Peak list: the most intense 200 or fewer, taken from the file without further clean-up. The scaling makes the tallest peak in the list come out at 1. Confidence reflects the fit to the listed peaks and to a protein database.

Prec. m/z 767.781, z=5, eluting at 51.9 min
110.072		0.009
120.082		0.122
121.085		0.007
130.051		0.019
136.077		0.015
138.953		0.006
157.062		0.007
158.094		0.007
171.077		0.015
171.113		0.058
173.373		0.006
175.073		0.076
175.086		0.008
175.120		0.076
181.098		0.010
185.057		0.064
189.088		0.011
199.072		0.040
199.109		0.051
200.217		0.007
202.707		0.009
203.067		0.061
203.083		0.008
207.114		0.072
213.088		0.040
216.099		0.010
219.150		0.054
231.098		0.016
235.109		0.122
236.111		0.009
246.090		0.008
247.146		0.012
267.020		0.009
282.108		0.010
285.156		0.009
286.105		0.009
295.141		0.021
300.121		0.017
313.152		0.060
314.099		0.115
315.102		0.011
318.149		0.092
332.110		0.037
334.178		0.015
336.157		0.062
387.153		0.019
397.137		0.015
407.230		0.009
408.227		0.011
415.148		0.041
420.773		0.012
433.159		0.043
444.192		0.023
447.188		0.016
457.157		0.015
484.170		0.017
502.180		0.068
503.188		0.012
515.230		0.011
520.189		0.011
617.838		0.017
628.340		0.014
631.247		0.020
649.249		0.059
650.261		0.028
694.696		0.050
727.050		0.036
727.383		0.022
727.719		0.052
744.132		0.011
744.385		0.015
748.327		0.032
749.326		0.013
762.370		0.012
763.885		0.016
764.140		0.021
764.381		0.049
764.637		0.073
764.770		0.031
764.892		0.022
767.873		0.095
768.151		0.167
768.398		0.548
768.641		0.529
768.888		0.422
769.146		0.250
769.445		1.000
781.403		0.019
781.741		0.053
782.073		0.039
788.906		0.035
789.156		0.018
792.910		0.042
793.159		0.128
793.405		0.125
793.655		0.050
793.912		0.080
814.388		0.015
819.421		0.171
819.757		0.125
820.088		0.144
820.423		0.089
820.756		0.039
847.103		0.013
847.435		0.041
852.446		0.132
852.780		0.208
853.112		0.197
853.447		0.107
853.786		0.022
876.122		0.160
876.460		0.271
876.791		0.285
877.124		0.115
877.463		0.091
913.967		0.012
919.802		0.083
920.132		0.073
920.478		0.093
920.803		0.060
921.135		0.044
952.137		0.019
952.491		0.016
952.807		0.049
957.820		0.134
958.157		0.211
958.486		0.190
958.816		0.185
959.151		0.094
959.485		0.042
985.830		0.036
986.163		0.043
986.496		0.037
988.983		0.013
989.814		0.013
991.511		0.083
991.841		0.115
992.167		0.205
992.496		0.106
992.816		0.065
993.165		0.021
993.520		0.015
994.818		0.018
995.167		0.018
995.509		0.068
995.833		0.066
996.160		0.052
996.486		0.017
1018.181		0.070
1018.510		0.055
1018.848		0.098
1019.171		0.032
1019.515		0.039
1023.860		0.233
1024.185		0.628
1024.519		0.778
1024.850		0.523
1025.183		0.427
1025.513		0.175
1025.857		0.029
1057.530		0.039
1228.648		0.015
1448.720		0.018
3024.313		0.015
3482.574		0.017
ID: DSETSFVPTNMAVNYVQHNRFYHEELNAPIRR (90%)
Calculated mass: 3833.8332 Da
Share of listed intensity explained: 33%
Bond coverage: 14 of 31
Taxon: Homo sapiens
Order not shown by the fragments: D1-S2, F6-V7, P8-T9, V16-Y22, H23-R31
Peak annotations: y1 +R at 175.120, y10 2+ at 617.838, y17 3+ at 727.050, y18 3+ +Y at 781.403, y19 3+ +N at 819.421, y20 3+ +V at 852.446, y21 3+ +A at 876.122, y22 3+ +M at 919.802, y23 3+ +N at 957.820, y25 3+ +PT at 1023.860, b2 +DS at 203.067, b3 +E at 332.110, b4 +T at 433.159, b5 +S at 520.189, y1-NH3 at 158.094, b2-H2O at 185.057, b3-H2O at 314.099, b4-H2O at 415.148, b5-H2O at 502.180, b6-H2O at 649.249, b7-H2O at 748.327, a2 at 175.073, precursor-NH3 5+ at 764.381, int. AVN at 285.156, int. PTN-H2O at 295.141, int. PTN at 313.152, int. TSF-H2O at 318.149, int. SFV at 334.178, int. TSF at 336.157, int. PTNM at 444.192, int. PTNMA at 515.230, Imm-H at 110.072, Imm-F at 120.082, Imm-Y at 136.077, Imm-F iso1 at 121.085, b3-H2O iso1 at 315.102, y17 3+ iso1 at 727.383, y17 3+ iso2 at 727.719, b7-H2O iso1 at 749.326, y19 3+ iso1 at 819.757, y19 3+ iso2 at 820.088, y19 3+ iso3 at 820.423, y20 3+ iso1 at 852.780, y20 3+ iso2 at 853.112, y20 3+ iso3 at 853.447, y21 3+ iso1 at 876.460, y21 3+ iso2 at 876.791, y21 3+ iso3 at 877.124, y22 3+ iso1 at 920.132, y23 3+ iso1 at 958.157, y23 3+ iso2 at 958.486, y23 3+ iso3 at 958.816

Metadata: Organism: Homo sapiens. Peptides were produced with trypsin as the protease. The data were collected using HCD fragmentation.